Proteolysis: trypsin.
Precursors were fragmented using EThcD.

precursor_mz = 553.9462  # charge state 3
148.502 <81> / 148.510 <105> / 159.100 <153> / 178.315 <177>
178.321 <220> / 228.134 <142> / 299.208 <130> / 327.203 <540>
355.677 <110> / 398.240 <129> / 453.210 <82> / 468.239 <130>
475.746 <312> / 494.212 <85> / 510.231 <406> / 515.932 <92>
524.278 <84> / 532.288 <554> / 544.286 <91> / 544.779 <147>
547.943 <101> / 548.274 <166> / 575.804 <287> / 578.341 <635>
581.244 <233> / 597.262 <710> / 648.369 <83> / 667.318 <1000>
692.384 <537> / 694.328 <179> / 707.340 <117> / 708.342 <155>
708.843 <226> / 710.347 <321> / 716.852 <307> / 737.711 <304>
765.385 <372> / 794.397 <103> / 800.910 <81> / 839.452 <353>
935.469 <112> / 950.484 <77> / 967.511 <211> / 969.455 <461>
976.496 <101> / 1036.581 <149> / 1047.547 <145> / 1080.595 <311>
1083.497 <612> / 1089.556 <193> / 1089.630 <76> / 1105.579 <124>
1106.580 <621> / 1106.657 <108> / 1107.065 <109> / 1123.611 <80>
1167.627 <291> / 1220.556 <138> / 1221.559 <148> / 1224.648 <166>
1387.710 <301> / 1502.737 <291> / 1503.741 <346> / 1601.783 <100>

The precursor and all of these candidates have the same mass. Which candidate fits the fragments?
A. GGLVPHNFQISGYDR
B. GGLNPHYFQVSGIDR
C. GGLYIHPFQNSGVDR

Option: A; peptide: GGLVPHNFQISGYDR. Count the b, y, c and z ions that match: 31 for A, 7 for B and 7 for C.

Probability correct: 0.99
Ion assignments: [(159.10, "z1"), (228.13, "b3"), (299.21, "a4"), (327.20, "b4"), (355.68, "y6^2"), (453.21, "y3"), (475.75, "b9^2"), (494.21, "z4"), (510.23, "y4"), (515.93, "y13^3"), (532.29, "b10^2"), (547.94, "p-H2O^3"), (548.27, "p-NH3^3"), (575.80, "b11^2"), (578.34, "c6"), (581.24, "z5"), (597.26, "y5"), (667.32, "y11^2"), (692.38, "c7"), (694.33, "z6"), (708.34, "y12-NH3^2"), (708.84, "z12^2"), (710.35, "y6"), (716.85, "y12^2"), (765.39, "z13^2"), (839.45, "c8"), (950.48, "b9"), (967.51, "c9"), (969.46, "z8"), (1080.60, "c10"), (1083.50, "z9"), (1167.63, "c11"), (1220.56, "z10"), (1221.56, "z10+H"), (1224.65, "c12"), (1387.71, "c13"), (1502.74, "c14"), (1503.74, "c14 isotope")]